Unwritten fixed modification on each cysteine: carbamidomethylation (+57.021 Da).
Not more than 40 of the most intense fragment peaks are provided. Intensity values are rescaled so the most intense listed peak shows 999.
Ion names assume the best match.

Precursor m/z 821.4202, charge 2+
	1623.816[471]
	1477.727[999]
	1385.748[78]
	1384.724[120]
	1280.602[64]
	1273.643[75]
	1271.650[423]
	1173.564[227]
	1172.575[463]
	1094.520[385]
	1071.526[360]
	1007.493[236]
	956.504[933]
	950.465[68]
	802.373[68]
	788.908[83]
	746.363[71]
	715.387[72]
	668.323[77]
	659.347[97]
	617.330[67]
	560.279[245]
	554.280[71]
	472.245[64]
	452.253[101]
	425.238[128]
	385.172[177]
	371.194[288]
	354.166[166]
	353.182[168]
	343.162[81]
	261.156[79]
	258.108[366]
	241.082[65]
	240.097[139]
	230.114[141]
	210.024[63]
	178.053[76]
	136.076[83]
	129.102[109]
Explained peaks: 129.102 y1-H2O; 230.114 a2; 240.097 b2-H2O; 241.082 b2-NH3; 258.108 b2; 261.156 y2; 343.162 int. EVN; 353.182 b3-H2O; 354.166 b3-NH3; 371.194 b3; 452.253 b4-H2O; 472.245 y4-NH3; 554.280 b5-NH3; 617.330 y5; 668.323 b6-H2O; 746.363 y6; 956.504 y8; 1007.493 b9-H2O; 1071.526 y9; 1172.575 y10; 1271.650 y11; 1384.724 y12; 1477.727 b13-H2O
Assignment: QEIVTDPLEQEVNK (confidence 99%)
Mods: none | Chemical formula: C70H116N18O27 | Monoisotopic mass: 1640.8257 Da | Error: +0.1 ppm | Intensity explained: 69% | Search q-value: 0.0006

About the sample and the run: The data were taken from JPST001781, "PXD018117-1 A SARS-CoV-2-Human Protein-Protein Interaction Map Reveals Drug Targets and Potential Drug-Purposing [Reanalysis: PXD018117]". Digestion protease: trypsin. Spectra were acquired on Q Exactive Plus.